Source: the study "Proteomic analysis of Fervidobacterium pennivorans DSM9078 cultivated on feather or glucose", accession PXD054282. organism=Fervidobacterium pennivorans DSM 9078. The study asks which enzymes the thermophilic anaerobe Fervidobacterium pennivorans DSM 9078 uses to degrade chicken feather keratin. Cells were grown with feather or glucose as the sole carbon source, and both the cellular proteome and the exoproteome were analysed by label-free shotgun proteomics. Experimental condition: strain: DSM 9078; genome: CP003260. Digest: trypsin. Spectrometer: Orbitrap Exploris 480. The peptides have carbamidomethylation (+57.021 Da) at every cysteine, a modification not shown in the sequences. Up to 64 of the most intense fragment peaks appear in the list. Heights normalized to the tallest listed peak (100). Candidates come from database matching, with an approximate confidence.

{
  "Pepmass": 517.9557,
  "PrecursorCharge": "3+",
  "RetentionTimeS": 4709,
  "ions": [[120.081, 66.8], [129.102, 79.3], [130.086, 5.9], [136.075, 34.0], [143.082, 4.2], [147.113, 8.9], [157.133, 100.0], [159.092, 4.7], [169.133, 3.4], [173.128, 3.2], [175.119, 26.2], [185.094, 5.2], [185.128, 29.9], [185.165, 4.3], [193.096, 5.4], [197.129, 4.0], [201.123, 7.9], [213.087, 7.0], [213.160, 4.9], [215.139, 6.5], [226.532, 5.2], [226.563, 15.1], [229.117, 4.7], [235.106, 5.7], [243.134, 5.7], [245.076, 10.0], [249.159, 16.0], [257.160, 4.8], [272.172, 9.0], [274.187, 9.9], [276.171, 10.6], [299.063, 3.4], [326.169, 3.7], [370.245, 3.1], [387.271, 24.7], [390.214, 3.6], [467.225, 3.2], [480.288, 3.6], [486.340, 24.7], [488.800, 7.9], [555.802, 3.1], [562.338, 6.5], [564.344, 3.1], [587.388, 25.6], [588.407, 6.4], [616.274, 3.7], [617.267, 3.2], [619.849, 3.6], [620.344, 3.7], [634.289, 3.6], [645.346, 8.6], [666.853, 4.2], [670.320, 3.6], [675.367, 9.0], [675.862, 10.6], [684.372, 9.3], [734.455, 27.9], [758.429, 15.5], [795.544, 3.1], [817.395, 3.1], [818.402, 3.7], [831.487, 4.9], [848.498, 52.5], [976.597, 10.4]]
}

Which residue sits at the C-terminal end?
Arginine (R).

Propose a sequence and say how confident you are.
ALEDFKNFTVLVR
Estimated confidence: 0.99
Competing matches: none

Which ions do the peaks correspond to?
y1 (175.12), y2 (274.19), y3 (387.27), y4 (486.34), y5 (587.39), y6 (734.46), y7 (848.50), y8 (976.60), y8(2+) (488.80), y9(2+) (562.34), y10(2+) (619.85), y11(2+) (684.37), b2 (185.13), b7 (818.40), y2-NH3 (257.16), y3-NH3 (370.25), y8-NH3(2+) (480.29), y11-H2O(2+) (675.37), y11-NH3(2+) (675.86), a2 (157.13), internal TV-CO (173.13), internal VL-CO (185.17), internal TV (201.12), internal VL (213.16), internal LE-CO (215.14), internal LE (243.13), internal ED (245.08), internal FK (276.17), internal FKN (390.21), immonium F (120.08)

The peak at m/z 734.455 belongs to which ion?
m/z 734.455, ion y6, the last 6 residues (FTVLVR), charge 1+.

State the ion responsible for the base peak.
The m/z 157.133 peak is a2, meaning the first 2 residues (AL), charge 1+, minus CO.

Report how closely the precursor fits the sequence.
Using the theoretical m/z of 517.9558, one obtains an error of -0.3 ppm.